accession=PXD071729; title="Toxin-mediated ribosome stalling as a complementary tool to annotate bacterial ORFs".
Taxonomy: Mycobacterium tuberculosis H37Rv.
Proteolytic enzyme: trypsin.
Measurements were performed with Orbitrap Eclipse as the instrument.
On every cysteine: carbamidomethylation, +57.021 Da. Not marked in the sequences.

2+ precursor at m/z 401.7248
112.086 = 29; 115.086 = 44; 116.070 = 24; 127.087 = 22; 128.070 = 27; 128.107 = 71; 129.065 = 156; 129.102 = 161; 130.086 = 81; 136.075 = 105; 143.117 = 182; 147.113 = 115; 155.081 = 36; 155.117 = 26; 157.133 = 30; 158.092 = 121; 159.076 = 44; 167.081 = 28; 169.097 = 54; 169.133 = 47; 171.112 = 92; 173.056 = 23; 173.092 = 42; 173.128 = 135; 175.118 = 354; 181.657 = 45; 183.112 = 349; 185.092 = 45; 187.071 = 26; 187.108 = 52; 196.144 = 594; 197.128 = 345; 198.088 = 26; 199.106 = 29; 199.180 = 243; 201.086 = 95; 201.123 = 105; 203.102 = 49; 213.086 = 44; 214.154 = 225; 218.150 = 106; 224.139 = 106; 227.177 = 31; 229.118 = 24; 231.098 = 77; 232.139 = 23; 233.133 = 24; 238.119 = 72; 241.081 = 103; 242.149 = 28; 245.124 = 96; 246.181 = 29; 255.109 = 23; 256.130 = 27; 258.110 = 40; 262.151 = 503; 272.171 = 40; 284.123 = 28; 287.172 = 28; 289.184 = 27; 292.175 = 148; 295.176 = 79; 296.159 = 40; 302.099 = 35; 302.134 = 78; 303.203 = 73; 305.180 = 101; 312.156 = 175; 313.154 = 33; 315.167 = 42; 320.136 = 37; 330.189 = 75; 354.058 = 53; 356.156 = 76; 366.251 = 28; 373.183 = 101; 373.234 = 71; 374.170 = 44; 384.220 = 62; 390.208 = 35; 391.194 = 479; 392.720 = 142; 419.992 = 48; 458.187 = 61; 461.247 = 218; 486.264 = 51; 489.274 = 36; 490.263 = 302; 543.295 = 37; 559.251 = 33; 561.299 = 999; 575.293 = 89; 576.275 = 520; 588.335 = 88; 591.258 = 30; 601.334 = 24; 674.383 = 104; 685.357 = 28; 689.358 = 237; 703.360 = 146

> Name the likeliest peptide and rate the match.
QIAVESR [99%]

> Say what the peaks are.
y1 +R (175.118), y2 +S (262.151), y3 +E (391.194), y4 +V (490.263), y5 +A (561.299), y6 +I (674.383), b2 +QI (242.149), y1-NH3 (158.092), y2-NH3 (245.124), y3-H2O (373.183), y3-NH3 (374.170), b2-H2O (224.139), b3-H2O (295.176), b3-NH3 (296.159), a2 (214.154), p-H2O++ (392.720), imm. R-NH3 (112.086)